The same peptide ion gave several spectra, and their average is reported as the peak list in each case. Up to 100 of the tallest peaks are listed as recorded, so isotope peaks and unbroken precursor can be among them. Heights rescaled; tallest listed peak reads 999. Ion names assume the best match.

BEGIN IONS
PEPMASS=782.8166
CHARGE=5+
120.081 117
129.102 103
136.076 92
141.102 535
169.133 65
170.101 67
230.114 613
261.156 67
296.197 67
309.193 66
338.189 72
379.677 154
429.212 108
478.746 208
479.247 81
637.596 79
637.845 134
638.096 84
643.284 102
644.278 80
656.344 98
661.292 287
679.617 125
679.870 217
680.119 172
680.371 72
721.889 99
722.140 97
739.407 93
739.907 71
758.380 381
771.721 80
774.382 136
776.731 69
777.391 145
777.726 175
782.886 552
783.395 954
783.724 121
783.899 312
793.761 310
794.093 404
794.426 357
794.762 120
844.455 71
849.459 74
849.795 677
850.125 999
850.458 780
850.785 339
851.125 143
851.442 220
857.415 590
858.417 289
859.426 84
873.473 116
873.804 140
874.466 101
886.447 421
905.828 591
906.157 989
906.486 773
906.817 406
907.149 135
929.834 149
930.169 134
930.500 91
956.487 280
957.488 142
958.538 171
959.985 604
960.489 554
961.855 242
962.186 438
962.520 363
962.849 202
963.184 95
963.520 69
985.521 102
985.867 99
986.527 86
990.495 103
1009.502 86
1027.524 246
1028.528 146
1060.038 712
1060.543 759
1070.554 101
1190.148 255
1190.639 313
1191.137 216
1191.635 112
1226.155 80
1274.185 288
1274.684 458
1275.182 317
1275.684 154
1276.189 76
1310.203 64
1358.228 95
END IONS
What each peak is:
mz,ion
261.156,y2 +NK
656.344,y5 +FTF
1070.554,y9
1190.148,y20^2+
793.761,y20^3+
1274.185,y22^2+ +PA
849.795,y22^3+
873.473,y23^3+ +A
1358.228,y24^2+ +P
905.828,y24^3+
961.855,y26^3+ +PA
985.521,y27^3+ +A
661.292,b7
857.415,b9 +PV
956.487,b10 +V
1027.524,b11 +A
129.102,y1-18
643.284,b7-18
1009.502,b11-18
230.114,int. QT
296.197,int. PVV
120.081,Imm-F
644.278,b7-18 isotope
794.093,y20^3+ isotope
794.426,y20^3+ 2nd isotope
794.762,y20^3+ 3rd isotope
850.125,y22^3+ isotope
850.458,y22^3+ 2nd isotope
850.785,y22^3+ 3rd isotope
858.417,b9 isotope
859.426,b9 2nd isotope
873.804,y23^3+ isotope
906.157,y24^3+ isotope
906.486,y24^3+ 2nd isotope
906.817,y24^3+ 3rd isotope
957.488,b10 isotope
962.186,y26^3+ isotope
962.520,y26^3+ 2nd isotope
962.849,y26^3+ 3rd isotope
985.867,y27^3+ isotope
1028.528,b11 isotope
1190.639,y20^2+ isotope
1191.137,y20^2+ 2nd isotope
1191.635,y20^2+ 3rd isotope
1274.684,y22^2+ isotope
1275.182,y22^2+ 2nd isotope
1275.684,y22^2+ 3rd isotope
Candidates: {"FGQGEAAPVVAPAPAPAPEVQTKHFTLKSDVLFTFNK": "90%"}
Molecular formula: C182H277N45O51
Theoretical neutral mass: 3909.0465 Da
Order not fixed by the main ion series: F1-A7, P8-V9, P12-A13, P16-A17, P18-K28, S29-L32, F33-F35, N36-K37

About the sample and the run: The sample was taken from Escherichia coli. Frag. method: HCD.